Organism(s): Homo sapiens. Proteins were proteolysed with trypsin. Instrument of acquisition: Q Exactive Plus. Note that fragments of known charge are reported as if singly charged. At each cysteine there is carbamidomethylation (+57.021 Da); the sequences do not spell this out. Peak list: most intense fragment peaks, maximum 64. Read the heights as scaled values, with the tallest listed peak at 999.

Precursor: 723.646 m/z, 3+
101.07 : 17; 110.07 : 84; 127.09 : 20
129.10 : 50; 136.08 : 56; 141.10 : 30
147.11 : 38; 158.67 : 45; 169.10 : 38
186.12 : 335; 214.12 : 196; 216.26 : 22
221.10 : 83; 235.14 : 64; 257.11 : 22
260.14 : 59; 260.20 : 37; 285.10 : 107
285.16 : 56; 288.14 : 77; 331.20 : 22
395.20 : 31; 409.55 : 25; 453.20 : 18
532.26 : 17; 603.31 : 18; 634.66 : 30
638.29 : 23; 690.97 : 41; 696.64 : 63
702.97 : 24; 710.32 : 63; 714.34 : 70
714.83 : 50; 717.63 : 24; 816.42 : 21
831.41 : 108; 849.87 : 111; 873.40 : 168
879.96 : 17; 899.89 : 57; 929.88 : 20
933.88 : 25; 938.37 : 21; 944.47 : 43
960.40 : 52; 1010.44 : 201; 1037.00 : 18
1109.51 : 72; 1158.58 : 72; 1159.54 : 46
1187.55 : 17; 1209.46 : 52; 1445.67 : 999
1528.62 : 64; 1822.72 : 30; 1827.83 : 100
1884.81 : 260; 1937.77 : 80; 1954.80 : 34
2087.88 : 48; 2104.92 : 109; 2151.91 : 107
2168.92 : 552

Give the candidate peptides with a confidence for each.
  M[+15.9949]HSVGICGSDVHYWEYGR (very strong)

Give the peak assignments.
110.07 [imm H], 136.08 [imm Y], 221.10 [b2-CH4SO], 257.11 [a2], 285.10 [b2], 395.20 [y3], 453.20 [b4-H2O], 710.32 [y5], 717.63 [parent-H2O+++], 849.87 [y14++], 873.40 [y6], 960.40 [b16-H2O++], 1010.44 [y7], 1109.51 [y8], 1528.62 [y12], 1884.81 [y16], 1937.77 [b16], 2168.92 [parent]

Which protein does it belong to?
Sorbitol dehydrogenase (SORD, Q00796), residues 39 to 56.

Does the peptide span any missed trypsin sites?
None present.

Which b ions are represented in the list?
b2 and b16.

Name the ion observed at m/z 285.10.
m/z 285.10 is due to b2, that is, the first 2 residues (MH), charge 1+.